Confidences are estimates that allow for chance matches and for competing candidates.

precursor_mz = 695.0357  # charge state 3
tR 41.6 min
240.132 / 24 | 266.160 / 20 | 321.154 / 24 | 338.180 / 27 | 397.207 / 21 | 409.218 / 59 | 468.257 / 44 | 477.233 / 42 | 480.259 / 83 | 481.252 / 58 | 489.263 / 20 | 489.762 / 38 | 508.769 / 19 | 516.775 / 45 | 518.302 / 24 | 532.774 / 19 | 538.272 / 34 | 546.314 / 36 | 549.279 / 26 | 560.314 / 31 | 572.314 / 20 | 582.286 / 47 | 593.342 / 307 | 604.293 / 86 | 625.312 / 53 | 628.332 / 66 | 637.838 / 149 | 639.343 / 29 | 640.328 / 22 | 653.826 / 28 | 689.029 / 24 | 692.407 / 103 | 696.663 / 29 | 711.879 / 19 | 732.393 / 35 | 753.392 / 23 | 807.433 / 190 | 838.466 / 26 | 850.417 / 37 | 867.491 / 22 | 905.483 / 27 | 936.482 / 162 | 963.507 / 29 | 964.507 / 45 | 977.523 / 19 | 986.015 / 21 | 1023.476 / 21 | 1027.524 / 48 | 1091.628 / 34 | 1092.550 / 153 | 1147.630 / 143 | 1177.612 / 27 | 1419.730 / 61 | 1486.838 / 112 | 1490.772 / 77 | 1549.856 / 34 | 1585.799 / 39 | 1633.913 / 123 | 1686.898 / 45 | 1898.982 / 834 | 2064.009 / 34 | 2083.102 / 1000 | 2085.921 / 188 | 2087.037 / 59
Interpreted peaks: 266.160 = internal-HK, 321.154 = y2-NH3, 338.180 = y2, 397.207 = b4, 409.218 = y3, 480.259 = y4, 489.263 = b9++, 508.769 = b10-H2O++, 516.775 = y9-NH3++, 593.342 = y5, 625.312 = internal-PDHKF, 637.838 = y12++, 689.029 = parent-H2O+++, 692.407 = y6, 807.433 = y7, 936.482 = y8, 977.523 = b9, 1147.630 = b11, 1177.612 = y11, 1490.772 = b14, 1549.856 = y14, 1686.898 = y15, 1898.982 = y17, 2083.102 = parent
Suggested sequence: LAPDHKFPAGLEDVLAAYR (0.99)
PTMs: none; Molecular formula: C96H147N25O27; Calculated monoisotopic mass: 2082.0898 Da; Share of listed intensity explained: 65%; Bond coverage: 13 of 18; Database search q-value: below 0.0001; Observed mass: 2082.085 Da; Order taken from the database: L1-A2, P3-D4, K6-F7, G10-L11, Y18-R19

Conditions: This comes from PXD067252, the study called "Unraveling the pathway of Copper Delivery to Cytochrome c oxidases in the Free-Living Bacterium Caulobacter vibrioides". Sample origin: Caulobacter vibrioides NA1000. Experimental condition: strain: NA1000; material: whole cells. The digestion used trypsin. Analysis was carried out on timsTOF Pro.